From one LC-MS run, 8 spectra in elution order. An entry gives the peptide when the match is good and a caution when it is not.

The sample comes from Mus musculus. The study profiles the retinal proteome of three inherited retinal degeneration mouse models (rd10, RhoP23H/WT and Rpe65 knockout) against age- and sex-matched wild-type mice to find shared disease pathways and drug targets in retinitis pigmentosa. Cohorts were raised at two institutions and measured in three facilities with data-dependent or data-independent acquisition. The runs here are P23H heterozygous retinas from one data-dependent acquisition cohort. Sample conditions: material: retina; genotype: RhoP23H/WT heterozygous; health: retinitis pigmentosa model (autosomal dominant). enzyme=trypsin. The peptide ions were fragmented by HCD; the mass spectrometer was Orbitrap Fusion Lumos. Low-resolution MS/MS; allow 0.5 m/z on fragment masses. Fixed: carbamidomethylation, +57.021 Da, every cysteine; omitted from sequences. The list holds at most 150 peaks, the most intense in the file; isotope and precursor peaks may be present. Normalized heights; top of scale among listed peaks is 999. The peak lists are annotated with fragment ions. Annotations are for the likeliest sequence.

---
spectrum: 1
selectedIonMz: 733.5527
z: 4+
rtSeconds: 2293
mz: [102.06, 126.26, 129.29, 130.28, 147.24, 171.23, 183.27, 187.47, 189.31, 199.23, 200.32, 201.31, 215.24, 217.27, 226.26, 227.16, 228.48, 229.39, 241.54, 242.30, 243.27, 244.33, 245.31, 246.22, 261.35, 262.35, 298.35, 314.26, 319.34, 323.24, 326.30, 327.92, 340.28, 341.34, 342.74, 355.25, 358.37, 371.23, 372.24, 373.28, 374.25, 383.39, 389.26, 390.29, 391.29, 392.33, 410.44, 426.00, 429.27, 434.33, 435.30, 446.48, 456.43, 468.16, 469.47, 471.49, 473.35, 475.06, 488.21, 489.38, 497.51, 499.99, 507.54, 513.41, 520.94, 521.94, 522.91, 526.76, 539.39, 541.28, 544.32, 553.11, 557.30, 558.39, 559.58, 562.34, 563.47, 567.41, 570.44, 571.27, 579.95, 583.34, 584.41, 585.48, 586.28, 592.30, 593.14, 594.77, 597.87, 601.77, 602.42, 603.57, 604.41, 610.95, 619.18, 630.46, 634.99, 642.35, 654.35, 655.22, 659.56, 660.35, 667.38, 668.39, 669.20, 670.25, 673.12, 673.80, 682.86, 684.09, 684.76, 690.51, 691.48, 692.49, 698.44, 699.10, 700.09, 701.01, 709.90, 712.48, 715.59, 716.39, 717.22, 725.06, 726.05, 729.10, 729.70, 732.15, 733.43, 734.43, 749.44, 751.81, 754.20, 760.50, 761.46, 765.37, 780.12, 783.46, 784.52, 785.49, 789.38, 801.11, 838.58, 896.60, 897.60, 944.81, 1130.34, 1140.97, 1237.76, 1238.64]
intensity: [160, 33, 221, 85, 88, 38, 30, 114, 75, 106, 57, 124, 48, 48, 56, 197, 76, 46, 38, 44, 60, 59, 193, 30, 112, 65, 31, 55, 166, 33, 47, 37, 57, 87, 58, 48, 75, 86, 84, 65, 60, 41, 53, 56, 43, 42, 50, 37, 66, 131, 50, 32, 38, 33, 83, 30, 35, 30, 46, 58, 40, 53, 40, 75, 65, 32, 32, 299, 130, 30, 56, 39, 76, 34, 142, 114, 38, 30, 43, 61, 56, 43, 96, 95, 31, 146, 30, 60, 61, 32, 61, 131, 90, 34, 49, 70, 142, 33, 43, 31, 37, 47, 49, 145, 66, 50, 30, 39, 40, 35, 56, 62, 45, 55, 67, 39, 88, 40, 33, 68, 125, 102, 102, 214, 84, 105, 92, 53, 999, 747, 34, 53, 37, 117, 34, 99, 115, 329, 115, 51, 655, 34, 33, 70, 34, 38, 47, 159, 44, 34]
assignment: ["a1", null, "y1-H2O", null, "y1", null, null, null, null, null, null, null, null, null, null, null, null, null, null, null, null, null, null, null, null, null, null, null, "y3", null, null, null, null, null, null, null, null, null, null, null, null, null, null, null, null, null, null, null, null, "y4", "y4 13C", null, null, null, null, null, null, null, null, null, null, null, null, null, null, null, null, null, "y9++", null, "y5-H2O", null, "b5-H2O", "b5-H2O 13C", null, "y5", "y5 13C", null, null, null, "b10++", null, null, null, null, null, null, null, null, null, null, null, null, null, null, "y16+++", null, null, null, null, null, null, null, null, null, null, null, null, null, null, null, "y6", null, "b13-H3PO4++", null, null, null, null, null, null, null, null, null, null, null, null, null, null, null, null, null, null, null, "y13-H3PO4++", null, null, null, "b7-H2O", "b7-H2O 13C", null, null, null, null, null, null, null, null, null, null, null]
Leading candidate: ESDDKPEIEDVGS[Phospho]DEEEEEKKDGDK (more likely than not); else ES[Phospho]DDKPEIEDVGSDEEEEEKKDGDK (less likely)
Too few site-determining ions to place the modification firmly.
Source protein: Heat shock protein HSP 90-alpha (Hsp90aa1, P07901)

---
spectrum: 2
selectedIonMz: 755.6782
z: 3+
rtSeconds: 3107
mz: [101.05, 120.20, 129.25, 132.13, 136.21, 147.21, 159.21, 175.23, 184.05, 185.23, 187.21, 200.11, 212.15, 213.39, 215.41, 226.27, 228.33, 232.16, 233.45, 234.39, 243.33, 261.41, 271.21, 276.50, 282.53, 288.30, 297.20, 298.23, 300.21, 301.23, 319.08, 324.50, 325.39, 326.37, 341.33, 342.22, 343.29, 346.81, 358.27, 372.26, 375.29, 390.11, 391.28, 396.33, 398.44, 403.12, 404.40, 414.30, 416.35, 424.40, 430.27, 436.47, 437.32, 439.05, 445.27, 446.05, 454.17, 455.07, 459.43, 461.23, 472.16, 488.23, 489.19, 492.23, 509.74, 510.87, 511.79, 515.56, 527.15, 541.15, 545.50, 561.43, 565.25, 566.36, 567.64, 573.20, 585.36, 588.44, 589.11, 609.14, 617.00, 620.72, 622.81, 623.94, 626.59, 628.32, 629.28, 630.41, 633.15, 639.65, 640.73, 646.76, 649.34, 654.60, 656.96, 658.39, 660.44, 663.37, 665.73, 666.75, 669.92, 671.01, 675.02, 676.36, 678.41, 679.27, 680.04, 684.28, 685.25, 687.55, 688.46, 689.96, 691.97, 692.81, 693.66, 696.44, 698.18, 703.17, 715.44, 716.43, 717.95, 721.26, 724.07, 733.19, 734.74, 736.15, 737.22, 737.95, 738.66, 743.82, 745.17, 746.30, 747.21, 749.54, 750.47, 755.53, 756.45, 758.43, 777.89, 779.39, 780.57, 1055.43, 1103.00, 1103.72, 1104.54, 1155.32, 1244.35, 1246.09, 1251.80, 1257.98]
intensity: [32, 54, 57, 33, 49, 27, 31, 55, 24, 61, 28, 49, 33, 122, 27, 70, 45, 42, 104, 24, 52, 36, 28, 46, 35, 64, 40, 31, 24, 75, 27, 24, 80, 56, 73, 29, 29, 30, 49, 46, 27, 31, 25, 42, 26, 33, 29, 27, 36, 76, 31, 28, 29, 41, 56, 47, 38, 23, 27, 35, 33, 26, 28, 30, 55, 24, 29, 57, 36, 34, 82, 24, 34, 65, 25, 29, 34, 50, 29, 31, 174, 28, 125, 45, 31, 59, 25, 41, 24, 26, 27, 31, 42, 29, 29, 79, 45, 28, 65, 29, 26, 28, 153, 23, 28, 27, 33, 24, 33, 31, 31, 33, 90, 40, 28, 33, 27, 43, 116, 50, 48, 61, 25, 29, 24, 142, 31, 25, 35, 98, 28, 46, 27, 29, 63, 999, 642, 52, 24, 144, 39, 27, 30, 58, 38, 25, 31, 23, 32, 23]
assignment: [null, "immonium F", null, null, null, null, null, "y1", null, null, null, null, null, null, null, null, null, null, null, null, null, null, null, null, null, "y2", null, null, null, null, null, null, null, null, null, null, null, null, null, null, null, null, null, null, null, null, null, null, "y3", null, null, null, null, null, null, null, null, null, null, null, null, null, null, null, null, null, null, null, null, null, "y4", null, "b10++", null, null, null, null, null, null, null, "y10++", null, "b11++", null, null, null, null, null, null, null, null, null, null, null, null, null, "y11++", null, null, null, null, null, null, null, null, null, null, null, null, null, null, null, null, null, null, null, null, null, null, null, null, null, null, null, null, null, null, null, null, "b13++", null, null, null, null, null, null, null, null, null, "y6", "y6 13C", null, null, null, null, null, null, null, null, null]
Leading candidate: IFCCHGGLSPDLQSM[Oxidation]EQIR with an M+1 precursor (more likely than not); else IFCCHGGLSPDLQ[Deamidated]SM[Oxidation]EQIR (less likely)
A deamidated peptide is hard to tell from a heavier isotope of the unmodified one.

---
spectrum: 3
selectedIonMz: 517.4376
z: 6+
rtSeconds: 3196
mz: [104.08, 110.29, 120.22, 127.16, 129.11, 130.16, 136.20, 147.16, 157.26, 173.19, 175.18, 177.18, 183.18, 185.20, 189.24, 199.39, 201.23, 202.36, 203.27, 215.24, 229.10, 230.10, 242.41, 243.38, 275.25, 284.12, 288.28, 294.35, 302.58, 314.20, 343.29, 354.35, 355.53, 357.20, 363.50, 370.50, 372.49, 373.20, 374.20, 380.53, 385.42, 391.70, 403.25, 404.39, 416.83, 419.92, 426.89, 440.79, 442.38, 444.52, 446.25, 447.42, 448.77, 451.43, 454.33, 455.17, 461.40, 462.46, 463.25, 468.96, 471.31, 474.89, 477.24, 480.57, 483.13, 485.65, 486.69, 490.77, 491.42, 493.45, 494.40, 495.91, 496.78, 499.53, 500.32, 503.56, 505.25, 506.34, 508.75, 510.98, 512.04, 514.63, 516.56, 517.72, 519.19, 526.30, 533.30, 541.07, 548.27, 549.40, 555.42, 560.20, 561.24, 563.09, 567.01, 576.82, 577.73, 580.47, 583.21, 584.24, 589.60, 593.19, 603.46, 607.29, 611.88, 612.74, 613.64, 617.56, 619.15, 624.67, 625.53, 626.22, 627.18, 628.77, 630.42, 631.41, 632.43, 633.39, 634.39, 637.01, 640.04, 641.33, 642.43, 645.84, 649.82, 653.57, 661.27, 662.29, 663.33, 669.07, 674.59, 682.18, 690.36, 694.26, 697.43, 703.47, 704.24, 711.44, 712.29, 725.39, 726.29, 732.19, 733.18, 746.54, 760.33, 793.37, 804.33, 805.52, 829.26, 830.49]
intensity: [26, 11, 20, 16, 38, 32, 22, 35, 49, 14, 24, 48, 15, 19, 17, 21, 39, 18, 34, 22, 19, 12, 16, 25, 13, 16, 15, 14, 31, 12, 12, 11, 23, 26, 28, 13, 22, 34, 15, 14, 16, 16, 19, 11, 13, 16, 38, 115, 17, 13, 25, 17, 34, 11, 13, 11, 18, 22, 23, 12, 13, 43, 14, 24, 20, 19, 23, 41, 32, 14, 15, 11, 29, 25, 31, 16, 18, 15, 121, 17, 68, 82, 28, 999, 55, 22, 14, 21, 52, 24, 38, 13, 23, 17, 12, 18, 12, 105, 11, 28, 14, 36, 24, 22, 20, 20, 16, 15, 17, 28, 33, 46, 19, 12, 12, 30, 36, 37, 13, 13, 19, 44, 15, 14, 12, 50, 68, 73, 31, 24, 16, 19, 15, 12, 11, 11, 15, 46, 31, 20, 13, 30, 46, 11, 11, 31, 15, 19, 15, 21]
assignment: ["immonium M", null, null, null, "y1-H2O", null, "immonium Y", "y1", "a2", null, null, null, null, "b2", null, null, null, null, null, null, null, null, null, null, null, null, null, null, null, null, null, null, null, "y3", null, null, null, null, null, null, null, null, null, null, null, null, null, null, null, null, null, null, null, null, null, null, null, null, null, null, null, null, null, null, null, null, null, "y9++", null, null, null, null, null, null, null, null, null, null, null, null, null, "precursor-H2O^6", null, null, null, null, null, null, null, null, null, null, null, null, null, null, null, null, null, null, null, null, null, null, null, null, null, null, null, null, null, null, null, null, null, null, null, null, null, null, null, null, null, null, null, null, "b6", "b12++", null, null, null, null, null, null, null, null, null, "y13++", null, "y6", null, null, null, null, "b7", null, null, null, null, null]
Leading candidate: ALSDHHVYLEGTLLKPNMVTPGHACPIK with an M+1 precursor (about even); else ALSDHHVYLEGTLLKPN[Deamidated]MVTPGHACPIK (less likely)
A deamidated peptide is hard to tell from a heavier isotope of the unmodified one.

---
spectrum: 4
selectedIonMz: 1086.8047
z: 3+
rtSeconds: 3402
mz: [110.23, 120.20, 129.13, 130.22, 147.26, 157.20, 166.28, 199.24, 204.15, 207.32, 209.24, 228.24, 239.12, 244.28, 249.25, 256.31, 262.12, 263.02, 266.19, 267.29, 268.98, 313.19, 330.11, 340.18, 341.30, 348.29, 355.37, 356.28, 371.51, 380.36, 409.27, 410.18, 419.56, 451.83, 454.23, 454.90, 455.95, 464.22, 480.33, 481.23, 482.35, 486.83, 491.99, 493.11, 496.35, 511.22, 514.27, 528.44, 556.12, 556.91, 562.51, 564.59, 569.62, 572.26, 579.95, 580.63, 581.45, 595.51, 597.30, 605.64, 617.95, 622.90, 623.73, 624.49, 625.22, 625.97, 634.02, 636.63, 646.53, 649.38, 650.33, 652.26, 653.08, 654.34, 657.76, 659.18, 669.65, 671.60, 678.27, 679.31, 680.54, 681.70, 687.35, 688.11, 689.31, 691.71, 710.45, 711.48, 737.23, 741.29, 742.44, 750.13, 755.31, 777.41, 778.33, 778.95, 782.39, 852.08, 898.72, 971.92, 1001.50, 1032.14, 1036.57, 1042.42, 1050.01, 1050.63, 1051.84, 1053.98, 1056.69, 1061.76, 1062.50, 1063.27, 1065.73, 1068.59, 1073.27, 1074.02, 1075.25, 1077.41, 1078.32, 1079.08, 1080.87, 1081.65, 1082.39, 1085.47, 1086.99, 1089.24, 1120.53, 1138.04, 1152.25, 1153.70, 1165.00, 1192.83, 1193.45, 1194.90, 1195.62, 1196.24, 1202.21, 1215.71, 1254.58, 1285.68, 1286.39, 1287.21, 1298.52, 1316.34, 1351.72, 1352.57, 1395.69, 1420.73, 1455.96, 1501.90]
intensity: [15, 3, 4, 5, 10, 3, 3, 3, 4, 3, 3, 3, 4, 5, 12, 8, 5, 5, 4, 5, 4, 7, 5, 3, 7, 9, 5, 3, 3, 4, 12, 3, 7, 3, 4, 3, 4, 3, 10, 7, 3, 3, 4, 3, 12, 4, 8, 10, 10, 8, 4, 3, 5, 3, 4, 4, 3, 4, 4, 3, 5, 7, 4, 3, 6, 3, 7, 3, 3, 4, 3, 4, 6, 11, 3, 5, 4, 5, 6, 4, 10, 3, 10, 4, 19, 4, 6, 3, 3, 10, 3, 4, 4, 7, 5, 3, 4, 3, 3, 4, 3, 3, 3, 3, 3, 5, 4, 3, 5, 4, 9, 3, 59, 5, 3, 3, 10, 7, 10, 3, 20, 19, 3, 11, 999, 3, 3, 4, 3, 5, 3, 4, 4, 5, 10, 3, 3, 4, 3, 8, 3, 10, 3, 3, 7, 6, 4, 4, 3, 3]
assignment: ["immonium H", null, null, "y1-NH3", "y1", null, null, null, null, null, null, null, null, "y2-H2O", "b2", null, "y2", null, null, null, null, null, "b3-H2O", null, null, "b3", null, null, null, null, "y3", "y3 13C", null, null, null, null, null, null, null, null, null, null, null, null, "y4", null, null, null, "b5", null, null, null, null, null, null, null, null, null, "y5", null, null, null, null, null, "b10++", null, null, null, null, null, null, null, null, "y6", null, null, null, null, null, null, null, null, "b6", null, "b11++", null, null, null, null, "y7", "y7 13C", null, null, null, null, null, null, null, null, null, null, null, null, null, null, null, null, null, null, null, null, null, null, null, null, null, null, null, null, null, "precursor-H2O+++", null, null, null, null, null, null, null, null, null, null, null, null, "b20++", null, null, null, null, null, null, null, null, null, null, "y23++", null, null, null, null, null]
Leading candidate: M[Oxidation]TVAHMWFDNQIHEADTTEDQSGTSFDK with an M+1 precursor (more likely than not); else M[Oxidation]TVAHMWFDNQIHEADTTEDQ[Deamidated]SGTSFDK (less likely)
Source protein: Sodium/potassium-transporting ATPase subunit alpha-3 (Atp1a3, Q6PIC6)

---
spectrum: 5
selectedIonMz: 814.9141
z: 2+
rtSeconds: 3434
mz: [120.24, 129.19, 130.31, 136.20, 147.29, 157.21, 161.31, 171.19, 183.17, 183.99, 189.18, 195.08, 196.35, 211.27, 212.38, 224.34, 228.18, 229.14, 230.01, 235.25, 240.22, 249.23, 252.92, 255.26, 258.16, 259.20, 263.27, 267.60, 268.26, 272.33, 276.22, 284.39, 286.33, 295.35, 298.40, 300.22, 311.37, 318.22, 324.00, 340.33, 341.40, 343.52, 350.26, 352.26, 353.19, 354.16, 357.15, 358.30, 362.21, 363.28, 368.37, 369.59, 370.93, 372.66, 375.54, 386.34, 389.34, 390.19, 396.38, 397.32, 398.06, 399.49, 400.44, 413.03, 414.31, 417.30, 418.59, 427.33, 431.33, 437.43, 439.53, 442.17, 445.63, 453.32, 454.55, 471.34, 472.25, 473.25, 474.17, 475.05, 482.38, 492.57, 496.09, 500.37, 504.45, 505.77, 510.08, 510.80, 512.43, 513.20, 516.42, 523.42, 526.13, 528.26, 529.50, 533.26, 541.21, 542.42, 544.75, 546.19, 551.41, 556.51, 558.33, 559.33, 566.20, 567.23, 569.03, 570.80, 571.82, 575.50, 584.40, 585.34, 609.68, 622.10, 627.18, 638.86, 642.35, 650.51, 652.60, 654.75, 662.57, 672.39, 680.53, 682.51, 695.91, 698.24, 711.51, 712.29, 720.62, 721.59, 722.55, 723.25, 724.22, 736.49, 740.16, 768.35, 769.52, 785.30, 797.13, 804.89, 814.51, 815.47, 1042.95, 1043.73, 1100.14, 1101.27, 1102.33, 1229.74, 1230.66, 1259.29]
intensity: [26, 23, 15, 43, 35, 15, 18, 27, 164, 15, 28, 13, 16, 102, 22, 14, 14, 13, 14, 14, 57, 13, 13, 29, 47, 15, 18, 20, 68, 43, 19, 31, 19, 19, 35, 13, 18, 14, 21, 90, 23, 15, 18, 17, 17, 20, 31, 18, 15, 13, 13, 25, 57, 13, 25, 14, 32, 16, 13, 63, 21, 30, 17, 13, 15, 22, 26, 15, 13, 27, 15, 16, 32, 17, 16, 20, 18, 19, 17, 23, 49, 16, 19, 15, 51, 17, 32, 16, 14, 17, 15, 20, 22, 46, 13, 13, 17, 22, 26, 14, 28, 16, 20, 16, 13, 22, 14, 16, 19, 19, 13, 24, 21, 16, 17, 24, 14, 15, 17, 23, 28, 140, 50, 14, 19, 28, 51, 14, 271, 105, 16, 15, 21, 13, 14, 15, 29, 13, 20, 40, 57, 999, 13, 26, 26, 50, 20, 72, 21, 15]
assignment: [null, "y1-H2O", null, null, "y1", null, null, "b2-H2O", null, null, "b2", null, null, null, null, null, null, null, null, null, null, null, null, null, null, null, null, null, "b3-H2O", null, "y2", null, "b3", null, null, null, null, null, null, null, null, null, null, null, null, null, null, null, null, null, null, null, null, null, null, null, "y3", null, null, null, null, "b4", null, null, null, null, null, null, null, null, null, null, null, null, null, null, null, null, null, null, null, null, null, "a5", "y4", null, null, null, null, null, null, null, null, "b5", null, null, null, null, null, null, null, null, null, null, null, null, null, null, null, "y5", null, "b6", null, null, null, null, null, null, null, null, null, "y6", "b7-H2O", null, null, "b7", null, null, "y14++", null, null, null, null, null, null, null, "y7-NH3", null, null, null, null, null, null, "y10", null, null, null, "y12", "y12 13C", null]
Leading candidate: TSPIEGLSGNPADLEK with an M+1 precursor (highly likely)
Source protein: Plasma membrane calcium-transporting ATPase 4 (Atp2b4, Q6Q477)

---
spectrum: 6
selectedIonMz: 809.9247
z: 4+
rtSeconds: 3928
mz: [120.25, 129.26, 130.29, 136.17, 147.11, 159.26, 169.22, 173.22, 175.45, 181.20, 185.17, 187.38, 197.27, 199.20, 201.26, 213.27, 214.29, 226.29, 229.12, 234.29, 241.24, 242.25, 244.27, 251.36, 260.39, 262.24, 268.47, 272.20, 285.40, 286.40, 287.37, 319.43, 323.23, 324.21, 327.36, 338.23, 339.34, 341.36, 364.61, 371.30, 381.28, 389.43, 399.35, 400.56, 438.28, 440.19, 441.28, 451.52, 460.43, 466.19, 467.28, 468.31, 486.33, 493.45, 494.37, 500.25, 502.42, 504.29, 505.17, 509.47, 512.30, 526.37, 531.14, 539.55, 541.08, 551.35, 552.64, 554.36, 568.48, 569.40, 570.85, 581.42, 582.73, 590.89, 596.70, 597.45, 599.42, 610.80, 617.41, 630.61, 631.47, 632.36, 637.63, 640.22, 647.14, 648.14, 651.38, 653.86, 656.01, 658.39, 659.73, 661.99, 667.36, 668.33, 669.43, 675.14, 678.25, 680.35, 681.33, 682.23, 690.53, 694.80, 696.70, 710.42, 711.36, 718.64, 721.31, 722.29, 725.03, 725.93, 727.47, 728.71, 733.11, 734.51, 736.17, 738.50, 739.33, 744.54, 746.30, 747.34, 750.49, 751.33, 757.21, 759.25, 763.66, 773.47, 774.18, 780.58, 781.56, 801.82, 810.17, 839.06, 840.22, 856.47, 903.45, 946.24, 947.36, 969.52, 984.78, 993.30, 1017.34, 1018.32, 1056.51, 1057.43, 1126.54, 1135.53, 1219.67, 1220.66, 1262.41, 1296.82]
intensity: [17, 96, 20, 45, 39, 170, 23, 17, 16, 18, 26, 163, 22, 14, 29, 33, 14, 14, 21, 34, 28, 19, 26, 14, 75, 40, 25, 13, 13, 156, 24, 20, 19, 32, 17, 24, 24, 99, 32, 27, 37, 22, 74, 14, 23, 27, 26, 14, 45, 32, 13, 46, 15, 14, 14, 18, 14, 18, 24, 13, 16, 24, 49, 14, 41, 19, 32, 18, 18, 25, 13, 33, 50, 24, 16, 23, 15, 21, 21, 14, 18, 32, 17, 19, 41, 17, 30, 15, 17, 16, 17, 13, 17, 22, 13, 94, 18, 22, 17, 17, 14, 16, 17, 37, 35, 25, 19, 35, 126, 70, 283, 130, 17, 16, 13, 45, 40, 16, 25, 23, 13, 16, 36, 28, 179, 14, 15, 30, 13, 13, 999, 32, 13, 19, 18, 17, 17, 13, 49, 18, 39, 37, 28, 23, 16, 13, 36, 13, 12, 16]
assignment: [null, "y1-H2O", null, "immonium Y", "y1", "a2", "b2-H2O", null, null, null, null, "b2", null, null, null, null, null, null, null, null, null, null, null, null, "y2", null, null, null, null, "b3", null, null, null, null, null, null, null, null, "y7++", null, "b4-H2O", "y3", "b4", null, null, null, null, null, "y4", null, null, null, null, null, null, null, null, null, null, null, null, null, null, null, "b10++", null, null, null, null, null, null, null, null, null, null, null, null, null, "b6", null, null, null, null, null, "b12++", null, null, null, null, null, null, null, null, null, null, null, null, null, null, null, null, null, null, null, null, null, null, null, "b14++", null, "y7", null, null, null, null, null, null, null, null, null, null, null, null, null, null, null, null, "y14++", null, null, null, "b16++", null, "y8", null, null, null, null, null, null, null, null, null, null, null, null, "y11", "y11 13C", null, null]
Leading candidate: SVVLMSHLGRPDGVPMPDKYSLEPVAAELK with an M+1 precursor (highly likely)
Source protein: Phosphoglycerate kinase 1 (Pgk1, P09411)

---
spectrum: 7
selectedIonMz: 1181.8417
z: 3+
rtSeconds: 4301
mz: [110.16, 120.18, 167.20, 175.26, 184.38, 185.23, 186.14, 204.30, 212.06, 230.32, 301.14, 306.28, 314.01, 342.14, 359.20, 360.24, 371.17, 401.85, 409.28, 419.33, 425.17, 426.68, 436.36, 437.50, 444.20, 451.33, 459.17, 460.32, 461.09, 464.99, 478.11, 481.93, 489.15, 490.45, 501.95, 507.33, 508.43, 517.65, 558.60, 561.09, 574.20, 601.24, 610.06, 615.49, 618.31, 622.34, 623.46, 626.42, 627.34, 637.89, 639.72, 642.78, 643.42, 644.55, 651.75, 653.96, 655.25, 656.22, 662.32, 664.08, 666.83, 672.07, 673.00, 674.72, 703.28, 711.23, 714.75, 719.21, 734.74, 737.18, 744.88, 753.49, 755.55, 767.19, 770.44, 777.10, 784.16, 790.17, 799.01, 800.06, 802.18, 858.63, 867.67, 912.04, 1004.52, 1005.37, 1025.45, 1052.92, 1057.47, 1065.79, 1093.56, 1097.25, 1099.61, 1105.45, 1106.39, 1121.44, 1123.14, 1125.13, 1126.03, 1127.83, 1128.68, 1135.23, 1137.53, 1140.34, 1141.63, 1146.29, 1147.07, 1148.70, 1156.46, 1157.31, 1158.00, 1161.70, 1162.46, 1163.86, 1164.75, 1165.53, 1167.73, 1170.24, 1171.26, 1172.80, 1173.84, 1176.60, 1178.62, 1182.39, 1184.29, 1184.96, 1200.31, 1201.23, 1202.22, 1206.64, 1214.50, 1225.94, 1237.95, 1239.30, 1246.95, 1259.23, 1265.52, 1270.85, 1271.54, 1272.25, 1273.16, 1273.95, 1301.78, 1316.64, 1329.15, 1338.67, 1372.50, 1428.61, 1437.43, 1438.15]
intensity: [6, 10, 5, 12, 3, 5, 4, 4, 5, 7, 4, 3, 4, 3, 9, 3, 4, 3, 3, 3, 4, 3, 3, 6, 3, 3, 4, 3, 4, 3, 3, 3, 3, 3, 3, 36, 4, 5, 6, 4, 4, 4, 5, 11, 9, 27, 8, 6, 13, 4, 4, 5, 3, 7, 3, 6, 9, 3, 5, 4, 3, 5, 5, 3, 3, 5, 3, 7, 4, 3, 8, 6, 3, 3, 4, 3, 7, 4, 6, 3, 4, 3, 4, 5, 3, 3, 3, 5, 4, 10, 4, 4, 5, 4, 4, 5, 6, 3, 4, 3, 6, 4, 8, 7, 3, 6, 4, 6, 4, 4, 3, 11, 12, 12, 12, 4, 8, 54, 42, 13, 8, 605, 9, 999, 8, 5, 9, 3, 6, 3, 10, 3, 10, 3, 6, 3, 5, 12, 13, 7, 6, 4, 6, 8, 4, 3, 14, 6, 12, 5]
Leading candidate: unidentified

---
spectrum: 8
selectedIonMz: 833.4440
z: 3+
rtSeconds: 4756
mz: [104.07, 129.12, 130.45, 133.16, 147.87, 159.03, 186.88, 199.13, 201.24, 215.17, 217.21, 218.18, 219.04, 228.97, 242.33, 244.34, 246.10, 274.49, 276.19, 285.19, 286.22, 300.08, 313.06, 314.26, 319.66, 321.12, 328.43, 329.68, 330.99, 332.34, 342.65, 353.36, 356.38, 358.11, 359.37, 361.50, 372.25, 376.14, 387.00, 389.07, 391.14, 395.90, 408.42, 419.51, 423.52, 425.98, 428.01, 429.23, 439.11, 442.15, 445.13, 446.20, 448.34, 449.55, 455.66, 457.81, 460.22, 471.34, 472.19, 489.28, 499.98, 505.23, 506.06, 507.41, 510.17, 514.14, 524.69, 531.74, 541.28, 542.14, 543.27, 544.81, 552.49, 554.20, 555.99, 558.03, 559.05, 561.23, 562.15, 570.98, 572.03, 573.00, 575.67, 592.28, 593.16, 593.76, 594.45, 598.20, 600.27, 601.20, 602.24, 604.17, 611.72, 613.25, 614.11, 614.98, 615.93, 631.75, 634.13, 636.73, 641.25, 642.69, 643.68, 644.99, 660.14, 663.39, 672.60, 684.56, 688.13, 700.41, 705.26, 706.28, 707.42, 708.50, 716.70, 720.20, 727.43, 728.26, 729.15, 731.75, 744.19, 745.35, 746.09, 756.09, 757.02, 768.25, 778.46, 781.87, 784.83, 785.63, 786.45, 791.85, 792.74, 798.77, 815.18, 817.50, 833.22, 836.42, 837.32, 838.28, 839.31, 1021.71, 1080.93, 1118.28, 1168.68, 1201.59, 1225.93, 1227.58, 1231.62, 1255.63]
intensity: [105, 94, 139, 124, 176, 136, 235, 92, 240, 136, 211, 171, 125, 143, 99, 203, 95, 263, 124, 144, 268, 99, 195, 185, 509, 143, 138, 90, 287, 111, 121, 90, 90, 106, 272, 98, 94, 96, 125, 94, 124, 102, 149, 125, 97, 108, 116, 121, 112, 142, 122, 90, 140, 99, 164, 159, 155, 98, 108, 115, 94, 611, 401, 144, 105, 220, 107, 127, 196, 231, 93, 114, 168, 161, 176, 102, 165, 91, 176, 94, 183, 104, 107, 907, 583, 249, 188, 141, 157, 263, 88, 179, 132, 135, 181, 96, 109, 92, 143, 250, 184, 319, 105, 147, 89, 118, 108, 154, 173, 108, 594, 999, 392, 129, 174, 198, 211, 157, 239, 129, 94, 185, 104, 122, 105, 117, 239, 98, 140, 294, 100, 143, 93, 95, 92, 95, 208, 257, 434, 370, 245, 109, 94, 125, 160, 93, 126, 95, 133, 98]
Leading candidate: no peptide assigned